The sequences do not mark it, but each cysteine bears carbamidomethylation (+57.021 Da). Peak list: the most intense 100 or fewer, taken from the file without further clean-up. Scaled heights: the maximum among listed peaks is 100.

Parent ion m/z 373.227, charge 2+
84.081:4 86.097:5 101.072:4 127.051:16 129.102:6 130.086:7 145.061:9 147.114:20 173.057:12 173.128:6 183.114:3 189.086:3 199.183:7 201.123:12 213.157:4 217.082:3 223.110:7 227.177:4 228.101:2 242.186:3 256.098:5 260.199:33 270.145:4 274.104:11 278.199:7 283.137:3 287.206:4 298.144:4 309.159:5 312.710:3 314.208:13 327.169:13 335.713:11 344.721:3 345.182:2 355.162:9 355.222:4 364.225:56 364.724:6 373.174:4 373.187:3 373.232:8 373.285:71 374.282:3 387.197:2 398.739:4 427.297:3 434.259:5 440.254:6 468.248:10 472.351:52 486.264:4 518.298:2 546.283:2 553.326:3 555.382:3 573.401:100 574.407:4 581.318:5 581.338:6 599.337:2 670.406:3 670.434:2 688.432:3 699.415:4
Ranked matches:
1. GDTVLLK (probable, 95%)
Formula: C33H60N8O11 | Calculated mass: 744.4382 Da | Share of listed intensity explained: 71% | Cleavages seen: 5 of 6 | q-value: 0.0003 | Stretches of unproven order: V4-L5
What each peak is:
84.081 → K-NH3 immonium
86.097 → L/I immonium
129.102 → y1-H2O+
130.086 → y1-NH3+
145.061 → a2+
147.114 → y1+
173.057 → b2+
173.128 → TV-CO internal
183.114 → TV-H2O internal
199.183 → LL-CO internal
201.123 → TV internal
217.082 → DT internal
227.177 → LL internal
242.186 → y2-H2O+
256.098 → b3-H2O+
260.199 → y2+
274.104 → b3+
278.199 → y5-H2O++
287.206 → y5++
314.208 → TVL internal
335.713 → y6-H2O++
344.721 → y6++
355.162 → b4-H2O+
364.225 → prec-H2O++
364.724 → prec-H2O++ M+1
373.232 → prec++
427.297 → TVLL internal
468.248 → b5-H2O+
472.351 → y4+
486.264 → b5+
555.382 → y5-H2O+
573.401 → y5+
574.407 → y5+ M+1
581.338 → b6-H2O+
599.337 → b6+
670.406 → y6-H2O+
688.432 → y6+

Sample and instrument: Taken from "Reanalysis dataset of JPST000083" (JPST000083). This one is from Homo sapiens. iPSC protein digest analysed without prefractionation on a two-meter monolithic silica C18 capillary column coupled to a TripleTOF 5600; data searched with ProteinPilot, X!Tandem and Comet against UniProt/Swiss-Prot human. Experimental condition: strain: 414C2 induced pluripotent stem cell line; material: cells. The protease here was trypsin. Instrument = TripleTOF 5600.